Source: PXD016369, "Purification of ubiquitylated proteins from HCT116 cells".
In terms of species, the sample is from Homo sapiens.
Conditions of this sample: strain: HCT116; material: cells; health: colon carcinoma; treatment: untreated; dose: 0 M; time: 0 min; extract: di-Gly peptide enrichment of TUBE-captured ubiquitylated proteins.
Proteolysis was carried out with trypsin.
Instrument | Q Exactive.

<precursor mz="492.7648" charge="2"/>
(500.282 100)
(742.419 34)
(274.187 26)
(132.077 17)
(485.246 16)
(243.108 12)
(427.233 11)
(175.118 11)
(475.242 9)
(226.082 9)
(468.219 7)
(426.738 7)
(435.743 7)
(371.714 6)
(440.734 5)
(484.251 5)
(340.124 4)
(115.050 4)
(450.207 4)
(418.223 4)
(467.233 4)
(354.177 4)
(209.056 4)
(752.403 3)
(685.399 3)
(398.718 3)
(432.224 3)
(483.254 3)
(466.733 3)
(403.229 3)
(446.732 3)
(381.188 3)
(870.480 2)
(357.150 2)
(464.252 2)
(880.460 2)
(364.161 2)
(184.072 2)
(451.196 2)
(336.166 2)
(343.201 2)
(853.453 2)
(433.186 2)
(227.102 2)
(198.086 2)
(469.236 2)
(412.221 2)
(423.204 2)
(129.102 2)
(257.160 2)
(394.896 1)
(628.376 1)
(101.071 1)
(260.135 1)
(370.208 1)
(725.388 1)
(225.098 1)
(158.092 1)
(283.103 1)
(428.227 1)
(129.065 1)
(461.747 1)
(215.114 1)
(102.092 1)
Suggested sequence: NQK[+114.0429]PEVR, secure
Mods: a diglycine remnant of ubiquitin on K3; Calculated monoisotopic mass: 983.5148 Da; Precursor error: +0.2 ppm; Bond coverage: 6 of 6; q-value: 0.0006; Species: Homo sapiens; Precursor neutral mass: 983.515 Da; Order taken from the database: none
Marked peaks:
- y1, 175.12
- y2, 274.19
- y3, 403.23
- y4, 500.28
- y5, 742.42
- y5++, 371.71
- y6, 870.48
- y6++, 435.74
- b2, 243.11
- b3, 485.25
- y1-NH3, 158.09
- y2-NH3, 257.16
- y4-NH3, 483.25
- y5-NH3, 725.39
- y6-NH3, 853.45
- y6-H2O++, 426.74
- y6-NH3++, 427.23
- b2-H2O, 225.10
- b2-NH3, 226.08
- b3-H2O, 467.23
- b3-NH3, 468.22
- a2, 215.11
- precursor-NH3++, 484.25
- int PE, 227.10
- int K[+114.0429]PE, 469.24
- Q immonium, 101.07